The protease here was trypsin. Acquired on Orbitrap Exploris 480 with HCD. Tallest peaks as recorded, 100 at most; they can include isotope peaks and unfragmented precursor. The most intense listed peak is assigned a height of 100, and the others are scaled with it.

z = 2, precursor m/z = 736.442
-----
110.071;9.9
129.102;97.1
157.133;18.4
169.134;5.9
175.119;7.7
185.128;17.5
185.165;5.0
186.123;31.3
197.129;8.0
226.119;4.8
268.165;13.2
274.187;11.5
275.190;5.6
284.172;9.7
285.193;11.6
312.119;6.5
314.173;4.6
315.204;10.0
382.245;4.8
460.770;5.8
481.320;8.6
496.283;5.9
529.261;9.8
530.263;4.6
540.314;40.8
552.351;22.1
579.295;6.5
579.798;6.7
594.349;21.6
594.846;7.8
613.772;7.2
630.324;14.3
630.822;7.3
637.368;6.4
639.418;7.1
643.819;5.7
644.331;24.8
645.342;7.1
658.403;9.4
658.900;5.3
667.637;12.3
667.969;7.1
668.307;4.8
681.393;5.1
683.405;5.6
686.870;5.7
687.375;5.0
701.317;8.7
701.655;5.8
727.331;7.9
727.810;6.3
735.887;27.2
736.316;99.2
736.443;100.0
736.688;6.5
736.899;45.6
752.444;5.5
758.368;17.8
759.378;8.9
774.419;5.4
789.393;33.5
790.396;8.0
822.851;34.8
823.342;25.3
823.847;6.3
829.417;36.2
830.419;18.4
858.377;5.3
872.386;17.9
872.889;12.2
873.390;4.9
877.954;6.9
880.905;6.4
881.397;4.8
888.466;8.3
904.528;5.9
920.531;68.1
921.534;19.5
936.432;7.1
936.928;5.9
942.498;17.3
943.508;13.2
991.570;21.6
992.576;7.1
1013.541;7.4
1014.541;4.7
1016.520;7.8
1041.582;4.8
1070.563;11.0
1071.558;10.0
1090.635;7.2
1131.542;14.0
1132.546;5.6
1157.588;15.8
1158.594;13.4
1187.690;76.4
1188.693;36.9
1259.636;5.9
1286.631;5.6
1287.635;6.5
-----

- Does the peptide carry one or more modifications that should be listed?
  No reportable modification.

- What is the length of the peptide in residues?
  Peptide length = 15 residues.

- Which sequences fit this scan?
  VGKPVAPAAGQLVHK [firm, 99%]

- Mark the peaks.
  736.443 p^2, 129.102 a2, 1187.690 y12, 920.531 y9, 1188.693 y12 iso1, 552.351 b6, 594.349 y12^2, 991.570 y10, 921.534 y9 iso1, 268.165 b3-17, 285.193 b3, 110.071 H immonium, 284.172 y2, 658.403 y13^2, 594.846 y12^2 iso1, 1090.635 y11, 992.576 y10 iso1, 460.770 y9^2, 752.444 y7, 658.900 y13^2 iso1, 382.245 b4
Likely also present: ALESGAIANPDEKR [z=2] - 175.119 y1, 185.128 b2, 314.173 b3, 529.261 b6, 829.417 y7, 942.498 y8, 1013.541 y9, 1070.563 y10, 1157.588 y11, 1286.631 y12